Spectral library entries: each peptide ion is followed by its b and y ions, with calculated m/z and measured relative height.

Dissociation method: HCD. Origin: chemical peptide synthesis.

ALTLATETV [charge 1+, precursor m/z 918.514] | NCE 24
219.134:784 (y2)
286.176:2942 (b3)
348.177:196 (y3)
399.260:3530 (b4)
449.224:1569 (y4)
470.297:9805 (b5)
520.261:3137 (y5)
571.345:6470 (b6)
633.345:2549 (y6)
700.388:10000 (b7)
734.393:1960 (y7)
801.435:9805 (b8)

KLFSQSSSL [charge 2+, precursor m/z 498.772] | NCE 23
132.102:6899 (y1)
219.134:9399 (y2)
242.186:1500 (b2)
302.676:400 (b5^2+)
306.166:700 (y3)
389.255:2600 (b3)
393.198:1600 (y4)
476.287:1400 (b4)
604.345:1801 (b5)
608.289:1500 (y6)
691.377:3201 (b6)
755.357:1100 (y7)
778.409:7300 (b7)
865.441:10000 (b8)

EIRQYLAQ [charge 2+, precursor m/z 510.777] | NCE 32
147.076:10000 (y1)
218.114:5098 (y2)
345.682:400 (b5^2+)
399.235:900 (b3)
402.224:200 (b6^2+)
527.294:1100 (b4)
690.357:5698 (b5)
778.421:900 (y6)
803.441:7100 (b6)
874.478:6499 (b7)

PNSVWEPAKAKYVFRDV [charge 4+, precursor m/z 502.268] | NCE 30
118.086:400 (y1)
212.103:1200 (b2)
299.135:1200 (b3)
318.179:100 (y5^2+)
389.214:200 (y3)
398.203:1899 (b4)
399.564:200 (y10^3+)
399.711:200 (y6^2+)
431.915:3899 (y11^3+)
463.758:200 (y7^2+)
499.277:200 (y8^2+)
536.283:2500 (y4)
536.956:400 (y13^3+)
563.324:1200 (y9^2+)
569.979:200 (y14^3+)
584.283:1500 (b5)
598.843:1500 (y10^2+)
598.989:400 (y15^3+)
604.825:200 (b11^2+)
635.351:1500 (y5)
637.004:400 (y16^3+)
647.369:10000 (y11^2+)
686.356:100 (b12^2+)
711.891:800 (y12^2+)
713.325:600 (b6)
798.414:1300 (y6)
804.930:1801 (y13^2+)
854.464:300 (y14^2+)
926.509:500 (y7)
997.547:600 (y8)

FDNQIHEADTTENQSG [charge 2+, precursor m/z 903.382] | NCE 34
163.071:2100 (y2)
263.103:4500 (b2)
291.130:3401 (y3)
377.146:3101 (b3)
405.173:1000 (y4)
505.204:9502 (b4)
535.731:1700 (b9^2+)
586.254:1200 (b10^2+)
618.288:3501 (b5)
755.347:8599 (b6)
884.390:10000 (b7)
955.427:7202 (b8)
1070.454:8398 (b9)
1171.501:3899 (b10)
1272.549:2300 (b11)
1401.592:3301 (b12)
1515.635:1200 (b13)

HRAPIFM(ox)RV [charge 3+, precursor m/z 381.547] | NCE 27
118.086:571 (y1)
147.587:1714 (b2^2+)
183.106:3000 (b3^2+)
231.632:6572 (b4^2+)
284.649:1143 (y4^2+)
288.174:7427 (b5^2+)
294.167:1285 (b2)
341.191:286 (y5^2+)
361.708:1285 (b6^2+)
365.204:3713 (b3)
389.718:571 (y6^2+)
421.223:3000 (y3)
435.226:286 (b7^2+)
462.257:714 (b4)
503.287:1714 (y8^2+)
568.291:10000 (y4)
575.341:4143 (b5)
681.375:1143 (y5)
722.410:286 (b6)
778.428:286 (y6)

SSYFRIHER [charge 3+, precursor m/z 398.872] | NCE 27
175.071:800 (b2)
175.119:1100 (y1)
304.162:200 (y2)
355.706:300 (y5^2+)
429.241:3899 (y6^2+)
441.220:400 (y3)
510.772:10000 (y7^2+)
554.288:7100 (y8^2+)

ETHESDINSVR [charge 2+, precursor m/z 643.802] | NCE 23
368.156:1177 (b3)
497.199:1765 (b4)
528.757:10000 (y9^2+)
579.281:2942 (y10^2+)
588.346:1177 (y5)
699.258:588 (b6)
703.373:588 (y6)
790.405:2942 (y7)
919.448:2942 (y8)

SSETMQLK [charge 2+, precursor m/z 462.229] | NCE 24
147.113:1700 (y1)
175.071:5698 (b2)
260.197:1700 (y2)
304.114:500 (b3)
375.197:400 (y6^2+)
388.255:1300 (y3)
405.162:400 (b4)
418.713:1100 (y7^2+)
519.296:2700 (y4)
620.344:8901 (y5)
749.386:10000 (y6)
777.345:200 (b7)
836.418:1801 (y7)

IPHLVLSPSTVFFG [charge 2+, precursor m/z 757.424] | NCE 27
223.108:9102 (y2)
348.203:400 (b3)
370.176:4099 (y3)
429.266:400 (b8^2+)
461.287:400 (b4)
523.306:3000 (b10^2+)
560.355:2000 (b5)
572.840:4199 (b11^2+)
646.374:3799 (b12^2+)
673.440:1700 (b6)
719.908:1300 (b13^2+)
754.377:600 (y7)
760.472:2700 (b7)
841.409:300 (y8)
944.556:800 (b9)
1045.604:3799 (b10)
1144.672:10000 (b11)
1291.741:6699 (b12)

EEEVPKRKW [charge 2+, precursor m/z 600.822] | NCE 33
205.097:100 (y1)
259.092:1600 (b2)
333.192:200 (y2)
357.724:1600 (y5^2+)
388.135:2500 (b3)
407.258:600 (y6^2+)
471.780:600 (y7^2+)
487.203:200 (b4)
489.293:400 (y3)
498.777:800 (b8^2+)
536.301:500 (y8^2+)
617.388:400 (y4)
714.441:10000 (y5)
813.509:1200 (y6)
868.452:100 (b7)
942.552:1100 (y7)
996.547:200 (b8)

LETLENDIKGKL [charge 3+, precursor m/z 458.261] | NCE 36
132.102:2500 (y1)
243.134:8799 (b2)
260.197:2000 (y2)
279.702:1000 (y5^2+)
317.218:4399 (y3)
344.182:2300 (b3)
394.237:1000 (y7^2+)
445.313:10000 (y4)
458.759:1300 (y8^2+)
515.301:1100 (y9^2+)
558.397:3899 (y5)
673.424:2900 (y6)
787.467:4500 (y7)
916.510:7202 (y8)
1029.594:1300 (y9)

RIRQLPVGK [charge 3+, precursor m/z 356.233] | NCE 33
147.113:2200 (y1)
200.631:200 (y4^2+)
204.134:3101 (y2)
213.650:1300 (b3^2+)
270.192:300 (b2)
277.680:5601 (b4^2+)
303.203:600 (y3)
334.222:10000 (b5^2+)
382.748:5898 (b6^2+)
400.255:1000 (y4)
426.294:1000 (b3)
432.282:2500 (b7^2+)
460.793:2600 (b8^2+)
554.352:200 (b4)
667.436:400 (b5)
764.489:600 (b6)

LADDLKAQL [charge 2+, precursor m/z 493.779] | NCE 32
132.102:2100 (y1)
185.128:10000 (b2)
260.160:900 (y2)
300.155:1801 (b3)
331.198:700 (y3)
415.182:4099 (b4)
459.293:5898 (y4)
528.266:800 (b5)
572.377:4299 (y5)
656.361:300 (b6)
687.404:2500 (y6)
727.398:800 (b7)
802.430:8398 (y7)
855.457:1100 (b8)
873.468:5898 (y8)